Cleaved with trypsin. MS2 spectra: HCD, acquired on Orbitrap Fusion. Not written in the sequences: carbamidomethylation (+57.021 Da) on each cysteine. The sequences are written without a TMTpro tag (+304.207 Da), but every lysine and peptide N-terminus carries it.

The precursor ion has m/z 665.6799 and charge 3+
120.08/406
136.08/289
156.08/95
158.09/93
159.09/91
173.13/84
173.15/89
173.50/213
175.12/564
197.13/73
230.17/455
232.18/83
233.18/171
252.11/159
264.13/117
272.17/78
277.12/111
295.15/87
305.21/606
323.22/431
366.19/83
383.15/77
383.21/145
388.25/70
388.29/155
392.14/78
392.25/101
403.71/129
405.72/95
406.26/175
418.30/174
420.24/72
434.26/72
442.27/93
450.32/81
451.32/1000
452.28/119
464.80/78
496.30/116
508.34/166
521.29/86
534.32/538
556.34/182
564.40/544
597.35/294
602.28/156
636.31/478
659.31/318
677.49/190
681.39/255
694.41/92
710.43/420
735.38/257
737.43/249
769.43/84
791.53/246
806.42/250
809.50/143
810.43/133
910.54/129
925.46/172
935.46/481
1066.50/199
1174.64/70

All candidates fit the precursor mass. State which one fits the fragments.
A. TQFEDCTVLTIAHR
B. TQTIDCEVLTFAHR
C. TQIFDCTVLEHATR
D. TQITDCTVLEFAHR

Answer: A

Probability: 0.99
Explained peaks:
  120.08 F immonium
  158.09 y1-NH3
  175.12 y1
  295.15 y2-NH3
  305.21 intact tag
  366.19 y3-NH3
  383.21 y3
  392.14 internal-FED
  406.26 b1
  496.30 y4
  534.32 b2
  597.35 y5
  681.39 b3
  710.43 y6
  809.50 y7
  810.43 b4
  910.54 y8
  925.46 b5